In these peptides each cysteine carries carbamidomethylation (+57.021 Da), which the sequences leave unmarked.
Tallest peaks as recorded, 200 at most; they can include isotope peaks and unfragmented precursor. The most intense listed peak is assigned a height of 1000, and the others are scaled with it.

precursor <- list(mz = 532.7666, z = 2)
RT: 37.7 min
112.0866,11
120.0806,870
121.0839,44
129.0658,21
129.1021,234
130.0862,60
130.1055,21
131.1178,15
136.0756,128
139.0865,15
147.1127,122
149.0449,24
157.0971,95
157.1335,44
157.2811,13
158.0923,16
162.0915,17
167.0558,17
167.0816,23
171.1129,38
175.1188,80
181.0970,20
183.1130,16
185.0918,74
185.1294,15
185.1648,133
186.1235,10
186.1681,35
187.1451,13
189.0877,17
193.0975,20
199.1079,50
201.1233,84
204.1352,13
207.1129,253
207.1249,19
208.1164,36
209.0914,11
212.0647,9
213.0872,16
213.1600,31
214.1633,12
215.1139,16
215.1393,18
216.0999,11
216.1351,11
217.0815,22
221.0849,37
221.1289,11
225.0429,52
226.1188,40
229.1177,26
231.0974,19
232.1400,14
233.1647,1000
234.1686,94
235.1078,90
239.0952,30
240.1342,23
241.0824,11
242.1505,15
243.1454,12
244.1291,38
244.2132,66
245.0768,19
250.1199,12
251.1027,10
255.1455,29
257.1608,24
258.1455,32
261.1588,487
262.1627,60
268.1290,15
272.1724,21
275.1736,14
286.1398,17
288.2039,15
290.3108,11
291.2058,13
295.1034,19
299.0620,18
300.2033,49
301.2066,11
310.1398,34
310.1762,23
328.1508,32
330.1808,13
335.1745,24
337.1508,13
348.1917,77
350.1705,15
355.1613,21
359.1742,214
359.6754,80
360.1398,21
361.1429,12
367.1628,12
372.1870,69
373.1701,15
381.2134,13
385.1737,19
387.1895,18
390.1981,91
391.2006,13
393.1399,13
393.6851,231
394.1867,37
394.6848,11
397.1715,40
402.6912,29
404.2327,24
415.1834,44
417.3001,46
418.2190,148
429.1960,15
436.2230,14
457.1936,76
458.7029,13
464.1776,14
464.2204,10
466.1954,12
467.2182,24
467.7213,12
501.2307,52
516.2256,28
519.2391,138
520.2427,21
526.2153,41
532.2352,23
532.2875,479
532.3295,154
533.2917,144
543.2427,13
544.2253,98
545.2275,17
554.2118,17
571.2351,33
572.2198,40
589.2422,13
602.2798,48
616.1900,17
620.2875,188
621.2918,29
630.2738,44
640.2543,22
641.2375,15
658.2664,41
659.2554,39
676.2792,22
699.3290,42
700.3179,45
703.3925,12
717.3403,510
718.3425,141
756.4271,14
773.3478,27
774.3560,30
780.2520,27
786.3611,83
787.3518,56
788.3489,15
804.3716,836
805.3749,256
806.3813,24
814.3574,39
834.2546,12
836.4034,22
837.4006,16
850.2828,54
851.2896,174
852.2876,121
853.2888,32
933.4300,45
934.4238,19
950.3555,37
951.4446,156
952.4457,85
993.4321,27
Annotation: a2 233.1647, imm(F) 120.0806, b7 804.3716, y6 717.3403, b2 261.1588, b7 iso1 805.3749, FS-CO internal 207.1129, y1-H2O 129.1021, y7-H2O++ 393.6851, y6++ 359.1742, y5 620.2875, y8 951.4446, y6 iso1 718.3425, y4 519.2391, y1 147.1127, SP-CO internal 157.0971, a2 iso1 234.1686, y3 390.1981, FS internal 235.1078, y8 iso1 952.4457, b7-H2O 786.3611, y6++ iso1 359.6754, b3 348.1917, PTEE internal 457.1936, SP internal 185.0918, y3-H2O 372.1870, y1-NH3 130.0862, b2 iso1 262.1627, y7-NH3 787.3518, y4-H2O 501.2307, PT internal 199.1079, y5-H2O 602.2798, y6-NH3 700.3179, y8-H2O 933.4300, SPTE internal 415.1834, imm(F) iso1 121.0839, y6-H2O 699.3290, PT-CO internal 171.1129, y2-NH3 244.1291, y7-H2O++ iso1 394.1867, FS-CO internal iso1 208.1164, PTE-H2O internal 310.1398, PTEEN internal 571.2351, PTE internal 328.1508, y7++ 402.6912, y5 iso1 621.2918, b7 iso2 806.3813, y8-H2O++ 467.2182, SP-H2O internal 167.0816, TEE internal 360.1398, y4 iso1 520.2427, y1-H2O iso1 130.1055, PT-H2O internal 181.0970, TE internal 231.0974, SPT internal 286.1398, TE-H2O internal 213.0872, y3-NH3 373.1701, SPT-H2O internal 268.1290, y6-H2O++ 350.1705, y7-NH3 iso1 788.3489, b3-H2O 330.1808, y3 iso1 391.2006, y8-H2O++ iso1 467.7213, y2-H2O 243.1454, y7-H2O++ iso2 394.6848
Potential peptides:
  LFSPTEENK | high
Cleavages seen: 8 of 8
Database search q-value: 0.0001
Residues whose order the peaks leave open: none

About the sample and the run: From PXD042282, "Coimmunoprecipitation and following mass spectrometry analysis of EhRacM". Taxonomy: Entamoeba histolytica HM-1:IMSS. Conditions of this sample: strain: HM-1:IMSS; material: trophozoites; genotype: empty vector (pEhEx-HA mock); treatment: DSP crosslinking; medium: BIS medium; extract: anti-HA co-immunoprecipitation eluate. Protein cleavage by trypsin. Mass spectrometer: Orbitrap Fusion Lumos.